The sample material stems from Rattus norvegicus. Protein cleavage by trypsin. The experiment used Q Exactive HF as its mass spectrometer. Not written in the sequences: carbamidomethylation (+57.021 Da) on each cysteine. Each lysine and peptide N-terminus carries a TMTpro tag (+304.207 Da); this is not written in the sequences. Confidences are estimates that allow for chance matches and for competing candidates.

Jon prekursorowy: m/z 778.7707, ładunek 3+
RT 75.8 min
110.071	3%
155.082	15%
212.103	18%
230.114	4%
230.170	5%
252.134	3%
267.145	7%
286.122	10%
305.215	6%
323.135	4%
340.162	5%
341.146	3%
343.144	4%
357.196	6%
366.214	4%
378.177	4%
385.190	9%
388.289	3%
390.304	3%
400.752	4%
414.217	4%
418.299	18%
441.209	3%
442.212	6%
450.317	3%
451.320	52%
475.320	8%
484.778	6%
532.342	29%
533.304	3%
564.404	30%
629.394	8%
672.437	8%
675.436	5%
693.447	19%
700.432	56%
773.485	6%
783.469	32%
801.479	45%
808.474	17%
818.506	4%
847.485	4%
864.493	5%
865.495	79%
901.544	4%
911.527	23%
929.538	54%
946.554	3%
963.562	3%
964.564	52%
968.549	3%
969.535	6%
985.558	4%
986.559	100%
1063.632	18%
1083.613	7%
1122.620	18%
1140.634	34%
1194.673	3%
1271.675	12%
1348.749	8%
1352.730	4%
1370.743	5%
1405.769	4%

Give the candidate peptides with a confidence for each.
IGGPATQGPGMVVGDELK
Confidence: firm
Next best: none

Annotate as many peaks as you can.
mz,ion
451.32,y1
564.40,y2
693.45,y3
808.47,y4
865.50,y5
964.56,y6
1063.63,y7
1194.67,y8
1348.75,y10
1405.77,y11
418.30,b1
475.32,b2
532.34,b3
629.39,b4
700.43,b5
801.48,b6
929.54,b7
986.56,b8
1083.61,b9
1140.63,b10
1271.68,b11
1370.74,b12
675.44,y3-H2O
847.49,y5-H2O
946.55,y6-H2O
783.47,b6-H2O
911.53,b7-H2O
968.55,b8-H2O
969.54,b8-NH3
1122.62,b10-H2O
1352.73,b12-H2O
390.30,a1
672.44,a5
773.49,a6
901.54,a7
155.08,internal GP
212.10,internal GGP
230.11,internal TQ
286.12,internal PGM
340.16,internal QGPG
343.14,internal GPGM
385.19,internal PGMV
305.22,intact tag

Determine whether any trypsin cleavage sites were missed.
No missed cleavages.

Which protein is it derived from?
Protein transport protein SEC23 (Sec23a, F7F6X6), residues 290 to 307.